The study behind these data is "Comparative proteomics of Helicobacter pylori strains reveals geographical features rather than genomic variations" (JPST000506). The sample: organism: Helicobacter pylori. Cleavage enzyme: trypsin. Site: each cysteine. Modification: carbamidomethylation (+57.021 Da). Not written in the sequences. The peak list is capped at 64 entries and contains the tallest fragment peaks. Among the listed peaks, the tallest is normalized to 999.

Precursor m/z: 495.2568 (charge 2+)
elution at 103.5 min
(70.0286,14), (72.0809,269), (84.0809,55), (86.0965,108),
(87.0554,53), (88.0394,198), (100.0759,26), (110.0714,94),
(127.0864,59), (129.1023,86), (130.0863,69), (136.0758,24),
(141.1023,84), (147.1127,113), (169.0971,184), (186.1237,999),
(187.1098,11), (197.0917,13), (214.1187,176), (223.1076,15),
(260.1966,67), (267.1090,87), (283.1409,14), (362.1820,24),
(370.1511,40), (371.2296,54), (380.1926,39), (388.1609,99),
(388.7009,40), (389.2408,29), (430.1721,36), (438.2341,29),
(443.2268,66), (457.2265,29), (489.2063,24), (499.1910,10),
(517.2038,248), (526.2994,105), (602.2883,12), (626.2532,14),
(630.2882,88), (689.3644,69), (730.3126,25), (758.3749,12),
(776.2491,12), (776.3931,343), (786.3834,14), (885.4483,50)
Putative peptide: NVSYHEIK
Probability: 99%
Formula: C44H68N12O14
Theoretical neutral mass: 988.4978 Da
Precursor error: +1.3 ppm
Bond coverage: 7 of 7
Protein's organism: Helicobacter pylori
Explained peaks: 186.12: a2 | 776.39: y6 | 72.08: immonium V | 517.20: int SYHE | 214.12: b2 | 147.11: y1 | 86.10: immonium L/I | 526.30: y4 | 388.16: int SYH | 110.07: immonium H | 267.11: int HE | 129.10: y1-H2O | 130.09: y1-NH3 | 689.36: y5 | 260.20: y2 | 84.08: immonium K-NH3 | 371.23: y3-H2O | 87.06: a1 | 388.70: y6++ | 370.15: int SYH-H2O | 380.19: int HEI | 430.17: int YHE | 438.23: y7++ | 389.24: y3 | 730.31: b6 | 362.18: int HEI-H2O | 136.08: immonium Y | 283.14: b3-H2O | 197.09: b2-NH3